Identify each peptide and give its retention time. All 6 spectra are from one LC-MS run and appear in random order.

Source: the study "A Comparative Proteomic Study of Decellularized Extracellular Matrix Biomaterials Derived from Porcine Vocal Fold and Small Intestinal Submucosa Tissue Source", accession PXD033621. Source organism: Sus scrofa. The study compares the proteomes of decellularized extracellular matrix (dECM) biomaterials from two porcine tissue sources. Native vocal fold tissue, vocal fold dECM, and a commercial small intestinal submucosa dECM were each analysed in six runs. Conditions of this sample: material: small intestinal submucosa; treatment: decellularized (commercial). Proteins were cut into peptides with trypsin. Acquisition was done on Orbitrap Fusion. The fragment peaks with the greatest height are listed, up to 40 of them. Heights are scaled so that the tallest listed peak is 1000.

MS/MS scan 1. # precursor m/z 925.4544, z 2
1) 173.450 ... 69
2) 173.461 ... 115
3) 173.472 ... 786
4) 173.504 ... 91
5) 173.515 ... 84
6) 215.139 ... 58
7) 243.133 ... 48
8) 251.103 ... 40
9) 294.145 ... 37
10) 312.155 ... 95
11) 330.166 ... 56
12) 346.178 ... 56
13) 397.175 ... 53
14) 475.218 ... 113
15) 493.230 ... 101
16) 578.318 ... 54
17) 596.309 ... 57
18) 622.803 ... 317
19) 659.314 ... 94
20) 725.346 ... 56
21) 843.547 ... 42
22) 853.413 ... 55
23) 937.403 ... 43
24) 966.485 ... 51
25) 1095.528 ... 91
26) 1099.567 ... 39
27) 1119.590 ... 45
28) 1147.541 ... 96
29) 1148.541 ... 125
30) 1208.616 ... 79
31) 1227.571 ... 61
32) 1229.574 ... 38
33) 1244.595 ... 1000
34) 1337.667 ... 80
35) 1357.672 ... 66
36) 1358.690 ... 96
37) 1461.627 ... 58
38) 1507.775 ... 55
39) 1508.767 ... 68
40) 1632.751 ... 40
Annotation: 659.314 y5, 937.403 y7, 1147.541 y9, 1244.595 y10, 622.803 y10^2, 1357.672 y11, 243.133 b2, 330.166 b3, 493.230 b4, 1227.571 y10-NH3, 312.155 b3-H2O, 475.218 b4-H2O, 215.139 a2, 251.103 int(SY), 1148.541 y9+i
Candidate: ELSYLPPLYDYSAYR
ID confidence: 99%
Lower-ranked matches: none in contention
Retention time: 107.3 min

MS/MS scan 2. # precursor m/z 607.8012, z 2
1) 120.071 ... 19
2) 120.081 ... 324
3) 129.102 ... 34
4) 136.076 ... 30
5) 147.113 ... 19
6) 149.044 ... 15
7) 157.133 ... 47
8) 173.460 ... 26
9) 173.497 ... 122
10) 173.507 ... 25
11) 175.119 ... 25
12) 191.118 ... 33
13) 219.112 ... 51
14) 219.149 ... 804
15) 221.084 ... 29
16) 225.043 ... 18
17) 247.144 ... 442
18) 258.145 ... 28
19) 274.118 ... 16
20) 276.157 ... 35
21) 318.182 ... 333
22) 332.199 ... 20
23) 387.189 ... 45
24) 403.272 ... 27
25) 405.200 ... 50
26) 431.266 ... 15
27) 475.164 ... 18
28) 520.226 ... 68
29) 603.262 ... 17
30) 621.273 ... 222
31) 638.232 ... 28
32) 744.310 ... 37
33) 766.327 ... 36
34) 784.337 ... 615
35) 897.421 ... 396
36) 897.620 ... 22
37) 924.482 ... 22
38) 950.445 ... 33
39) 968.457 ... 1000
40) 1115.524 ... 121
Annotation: 147.113 y1, 276.157 y2, 405.200 y3, 520.226 y4, 621.273 y5, 784.337 y6, 897.421 y7, 968.457 y8, 1115.524 y9, 247.144 b2, 318.182 b3, 431.266 b4, 129.102 y1-H2O, 258.145 y2-H2O, 387.189 y3-H2O, 603.262 y5-H2O, 766.327 y6-H2O, 950.445 y8-H2O, 219.149 a2, 403.272 a4, 191.118 int(FA-CO), 219.112 int(FA), 332.199 int(FAL), 475.164 int(TDEE), 120.081 imm. F, 136.076 imm. Y
Candidate: VFALYTDEEK
ID confidence: 99%
Lower-ranked matches: none in contention
Retention time: 57.2 min

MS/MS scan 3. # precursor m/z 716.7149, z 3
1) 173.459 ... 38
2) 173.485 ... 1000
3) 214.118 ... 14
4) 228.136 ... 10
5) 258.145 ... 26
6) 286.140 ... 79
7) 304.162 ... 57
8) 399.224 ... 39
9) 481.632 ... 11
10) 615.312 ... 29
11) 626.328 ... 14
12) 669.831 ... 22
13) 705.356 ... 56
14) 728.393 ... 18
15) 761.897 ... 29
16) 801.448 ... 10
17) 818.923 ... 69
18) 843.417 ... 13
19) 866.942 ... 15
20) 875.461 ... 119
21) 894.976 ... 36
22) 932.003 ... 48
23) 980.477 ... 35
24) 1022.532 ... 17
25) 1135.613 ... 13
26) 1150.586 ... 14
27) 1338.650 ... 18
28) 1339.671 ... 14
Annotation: 304.162 y2, 615.312 y5, 728.393 y6, 843.417 y7, 980.477 y8, 1150.586 y10, 669.831 y12^2, 705.356 y13^2, 761.897 y14^2, 818.923 y15^2, 875.461 y16^2, 932.003 y17^2, 286.140 b3, 399.224 b4, 866.942 y16-NH3^2, 258.145 a3
Candidate: DGLILNIASTGIHDLPVDER
ID confidence: 99%
Lower-ranked matches: none in contention
Retention time: 107.7 min

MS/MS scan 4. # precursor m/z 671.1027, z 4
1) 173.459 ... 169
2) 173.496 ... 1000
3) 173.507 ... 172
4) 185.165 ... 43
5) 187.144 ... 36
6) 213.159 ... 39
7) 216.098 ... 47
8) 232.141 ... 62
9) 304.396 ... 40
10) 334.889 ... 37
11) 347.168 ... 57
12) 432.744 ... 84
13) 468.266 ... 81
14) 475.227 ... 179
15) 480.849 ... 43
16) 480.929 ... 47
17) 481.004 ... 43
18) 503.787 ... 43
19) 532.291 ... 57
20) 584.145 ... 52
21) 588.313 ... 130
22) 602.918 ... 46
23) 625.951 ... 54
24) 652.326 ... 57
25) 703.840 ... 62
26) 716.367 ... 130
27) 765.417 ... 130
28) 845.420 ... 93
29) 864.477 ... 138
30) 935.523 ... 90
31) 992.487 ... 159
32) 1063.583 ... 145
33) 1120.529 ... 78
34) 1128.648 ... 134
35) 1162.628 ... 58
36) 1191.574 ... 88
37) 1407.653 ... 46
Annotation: 232.141 y2, 347.168 y3, 475.227 y4, 588.313 y5, 716.367 y6, 845.420 y7, 992.487 y8, 1120.529 y9, 1191.574 y10, 703.840 y12^2, 652.326 b7, 765.417 b8, 864.477 b9, 935.523 b10, 1063.583 b12, 185.165 int(LV-CO), 213.159 int(LV), 216.098 int(SQ)
Candidate: APVPASELVAAGVLSQAQFEQLQDGR
ID confidence: 99%
Lower-ranked matches: none in contention
Retention time: 115.6 min

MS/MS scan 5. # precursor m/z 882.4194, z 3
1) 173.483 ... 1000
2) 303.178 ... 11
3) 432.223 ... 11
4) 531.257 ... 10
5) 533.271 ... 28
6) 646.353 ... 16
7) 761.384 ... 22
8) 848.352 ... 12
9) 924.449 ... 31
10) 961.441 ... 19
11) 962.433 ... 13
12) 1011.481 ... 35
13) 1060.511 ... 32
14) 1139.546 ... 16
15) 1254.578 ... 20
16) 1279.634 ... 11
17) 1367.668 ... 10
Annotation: 303.178 y2, 432.223 y3, 533.271 y4, 646.353 y5, 761.384 y6, 924.449 y7, 1011.481 y8, 1139.546 y9, 1254.578 y10, 1367.668 y11, 848.352 b7, 961.441 b8, 1060.511 b9
Candidate: C(+58.01)PVYPTELVFALDQSYDITEQR
ID confidence: 99%
Lower-ranked matches: none in contention
Retention time: 141.0 min

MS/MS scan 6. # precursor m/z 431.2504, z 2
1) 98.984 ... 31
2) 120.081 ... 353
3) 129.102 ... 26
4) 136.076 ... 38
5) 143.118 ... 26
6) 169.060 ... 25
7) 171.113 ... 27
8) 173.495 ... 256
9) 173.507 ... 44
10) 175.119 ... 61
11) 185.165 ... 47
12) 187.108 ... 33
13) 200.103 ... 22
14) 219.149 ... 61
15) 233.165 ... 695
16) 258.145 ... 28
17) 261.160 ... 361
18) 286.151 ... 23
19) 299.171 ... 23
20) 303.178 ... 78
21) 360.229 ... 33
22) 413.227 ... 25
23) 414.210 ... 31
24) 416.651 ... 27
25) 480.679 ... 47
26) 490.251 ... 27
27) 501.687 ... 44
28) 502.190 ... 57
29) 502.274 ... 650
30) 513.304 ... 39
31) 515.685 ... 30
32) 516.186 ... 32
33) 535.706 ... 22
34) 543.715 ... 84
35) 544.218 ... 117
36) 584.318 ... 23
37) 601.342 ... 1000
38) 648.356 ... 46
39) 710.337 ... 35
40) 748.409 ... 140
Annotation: 175.119 y1, 303.178 y3, 502.274 y5, 601.342 y6, 748.409 y7, 261.160 b2, 360.229 b3, 286.151 y3-NH3, 413.227 y4-H2O, 414.210 y4-NH3, 584.318 y6-NH3, 233.165 a2, 143.118 int(VA-CO), 171.113 int(VA), 200.103 int(AQ), 299.171 int(VAQ), 120.081 imm. F
Candidate: LFVAQAGR
ID confidence: 98%
Lower-ranked matches: none in contention
Retention time: 29.2 min